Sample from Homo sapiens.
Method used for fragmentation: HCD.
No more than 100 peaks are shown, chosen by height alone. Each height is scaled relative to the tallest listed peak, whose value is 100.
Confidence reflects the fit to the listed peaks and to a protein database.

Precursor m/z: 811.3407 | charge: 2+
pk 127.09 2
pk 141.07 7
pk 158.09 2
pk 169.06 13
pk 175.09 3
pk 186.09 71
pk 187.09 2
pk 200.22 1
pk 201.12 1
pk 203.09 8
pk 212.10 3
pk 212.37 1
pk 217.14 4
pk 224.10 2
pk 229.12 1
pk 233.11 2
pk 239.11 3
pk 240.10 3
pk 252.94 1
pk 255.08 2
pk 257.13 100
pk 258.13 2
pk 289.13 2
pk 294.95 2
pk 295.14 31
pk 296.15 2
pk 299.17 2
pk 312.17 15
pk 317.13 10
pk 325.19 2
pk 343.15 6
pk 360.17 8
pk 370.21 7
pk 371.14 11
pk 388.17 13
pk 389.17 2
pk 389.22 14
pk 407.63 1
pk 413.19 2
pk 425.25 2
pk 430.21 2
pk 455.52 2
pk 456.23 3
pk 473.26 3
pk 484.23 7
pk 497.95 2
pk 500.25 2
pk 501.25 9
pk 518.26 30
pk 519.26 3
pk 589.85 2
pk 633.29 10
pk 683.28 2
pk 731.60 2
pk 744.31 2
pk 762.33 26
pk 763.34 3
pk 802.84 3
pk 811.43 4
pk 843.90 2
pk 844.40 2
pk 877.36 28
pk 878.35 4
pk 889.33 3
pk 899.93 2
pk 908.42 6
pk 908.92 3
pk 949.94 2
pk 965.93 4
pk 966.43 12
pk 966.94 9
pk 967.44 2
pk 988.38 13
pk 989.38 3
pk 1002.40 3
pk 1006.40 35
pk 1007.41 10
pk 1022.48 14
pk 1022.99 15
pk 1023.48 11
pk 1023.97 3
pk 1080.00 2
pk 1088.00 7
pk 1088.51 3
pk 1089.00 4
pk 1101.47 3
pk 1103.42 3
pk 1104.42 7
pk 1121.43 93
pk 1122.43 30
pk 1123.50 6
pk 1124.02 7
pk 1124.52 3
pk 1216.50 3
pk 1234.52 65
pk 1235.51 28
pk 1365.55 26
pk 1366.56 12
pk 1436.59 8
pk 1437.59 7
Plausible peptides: {"ANAMLDEDEDERVD": "99%"}
PTMs: none | Elemental formula: C63H100N18O30S | Intensity explained: 73% | Cleavages seen: 11 of 13 | Protein: Ubiquitin-associated domain-containing protein 1 (UBAC1, Q9BSL1) | Residues: 180-193 | Stretches of unproven order: A1-N2, V13-D14
Ion assignments: 158.09 = a2; 169.06 = b2-NH3; 175.09 = AM-CO internal; 186.09 = b2; 187.09 = b2 isotope; 201.12 = LD-CO internal; 203.09 = AM internal; 229.12 = LD internal; 233.11 = y2; 239.11 = b3-H2O; 240.10 = b3-NH3; 257.13 = b3; 258.13 = b3 isotope; 317.13 = NAM internal; 371.14 = b4-NH3; 388.17 = b4; 389.17 = b4 isotope; 389.22 = y3; 430.21 = NAML internal; 473.26 = a5; 484.23 = b5-NH3; 500.25 = y4-H2O; 501.25 = b5; 518.26 = y4; 519.26 = y4 isotope; 633.29 = y5; 683.28 = y11++; 744.31 = y6-H2O; 762.33 = y6; 763.34 = y6 isotope; 877.36 = y7; 878.35 = y7 isotope; 1006.40 = y8; 1007.41 = y8 isotope; 1103.42 = y9-H2O; 1104.42 = b10; 1121.43 = y9; 1122.43 = y9 isotope; 1216.50 = y10-H2O; 1234.52 = y10; 1235.51 = y10 isotope; 1365.55 = y11; 1366.56 = y11 isotope; 1436.59 = y12; 1437.59 = y12 isotope